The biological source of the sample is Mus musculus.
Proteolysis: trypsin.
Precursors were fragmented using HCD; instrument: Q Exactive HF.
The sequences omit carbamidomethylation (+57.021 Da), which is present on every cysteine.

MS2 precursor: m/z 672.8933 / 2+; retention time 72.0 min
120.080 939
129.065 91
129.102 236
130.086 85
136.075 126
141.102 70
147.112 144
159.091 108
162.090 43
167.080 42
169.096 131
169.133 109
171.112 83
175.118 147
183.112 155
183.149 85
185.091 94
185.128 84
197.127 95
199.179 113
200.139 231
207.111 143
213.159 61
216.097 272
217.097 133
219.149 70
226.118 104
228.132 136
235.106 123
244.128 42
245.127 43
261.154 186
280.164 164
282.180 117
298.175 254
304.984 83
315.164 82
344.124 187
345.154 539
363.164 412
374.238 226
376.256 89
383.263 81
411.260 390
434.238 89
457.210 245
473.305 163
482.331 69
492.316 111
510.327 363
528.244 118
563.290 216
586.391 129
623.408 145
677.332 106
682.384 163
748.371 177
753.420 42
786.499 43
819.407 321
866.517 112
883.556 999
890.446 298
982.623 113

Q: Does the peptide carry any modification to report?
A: No, none.

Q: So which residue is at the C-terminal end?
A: Lysine, written K.

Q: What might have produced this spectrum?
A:
* FSQVPSILVLNK	0.99

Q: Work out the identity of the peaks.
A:
* 147.112 = y1
* 261.154 = y2
* 374.238 = y3
* 473.305 = y4
* 586.391 = y5
* 786.499 = y7
* 883.556 = y8
* 982.623 = y9
* 235.106 = b2
* 363.164 = b3
* 129.102 = y1-H2O
* 130.086 = y1-NH3
* 244.128 = y2-NH3
* 217.097 = b2-H2O
* 345.154 = b3-H2O
* 207.111 = a2
* 167.080 = internal-PS-H2O
* 169.133 = internal-VP-CO
* 185.091 = internal-PS
* 197.127 = internal-VP
* 200.139 = internal-QV-CO
* 213.159 = internal-LV
* 216.097 = internal-SQ
* 228.132 = internal-QV
* 280.164 = internal-PSI-H2O
* 298.175 = internal-PSI
* 315.164 = internal-SQV
* 411.260 = internal-PSIL
* 510.327 = internal-PSILV
* 623.408 = internal-PSILVL
* 120.080 = immonium F

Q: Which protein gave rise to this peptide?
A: GTPase Era, mitochondrial (Eral1, Q9CZU4), residues 226 to 237 (not unique: other genes encoding it, 1).

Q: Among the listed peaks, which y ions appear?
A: y1, y2, y3, y4, y5, y7, y8 and y9.